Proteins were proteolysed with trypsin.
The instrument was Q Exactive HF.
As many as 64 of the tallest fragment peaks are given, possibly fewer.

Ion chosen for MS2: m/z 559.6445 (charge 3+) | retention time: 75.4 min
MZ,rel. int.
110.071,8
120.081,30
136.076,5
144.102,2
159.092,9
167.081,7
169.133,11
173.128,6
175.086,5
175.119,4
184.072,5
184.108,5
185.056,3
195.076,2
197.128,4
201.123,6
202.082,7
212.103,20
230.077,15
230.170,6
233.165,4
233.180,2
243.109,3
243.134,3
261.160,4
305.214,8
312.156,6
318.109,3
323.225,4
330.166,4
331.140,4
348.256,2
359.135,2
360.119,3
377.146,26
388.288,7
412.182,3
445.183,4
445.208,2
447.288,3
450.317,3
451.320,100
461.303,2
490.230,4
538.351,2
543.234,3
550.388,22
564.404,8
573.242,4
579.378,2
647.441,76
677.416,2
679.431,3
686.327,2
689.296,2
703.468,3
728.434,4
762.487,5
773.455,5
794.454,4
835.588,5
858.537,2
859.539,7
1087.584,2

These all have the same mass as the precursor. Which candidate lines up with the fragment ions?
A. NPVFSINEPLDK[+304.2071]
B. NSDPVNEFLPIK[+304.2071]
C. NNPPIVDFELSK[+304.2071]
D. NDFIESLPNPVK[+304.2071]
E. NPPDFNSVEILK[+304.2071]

The answer is NDFIESLPNPVK[+304.2071], option D. b and y ion matches: 3 for A, 4 for B, 2 for C, 7 for D and 3 for E.

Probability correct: 0.99
Annotation: y1 (451.320), y2 (550.388), y3 (647.441), y5 (858.537), b2 (230.077), b3 (377.146), b4 (490.230), b3-H2O (359.135), b3-NH3 (360.119), a2 (202.082), int(PV-CO) (169.133), int(SL-CO) (173.128), int(PN-CO) (184.108), int(PV) (197.128), int(SL) (201.123), int(PN) (212.103), int(FI-CO) (233.165), int(IE) (243.134), int(FI) (261.160), int(IES-H2O) (312.156), int(IES) (330.166), imm F (120.081), cleaved tag (305.214)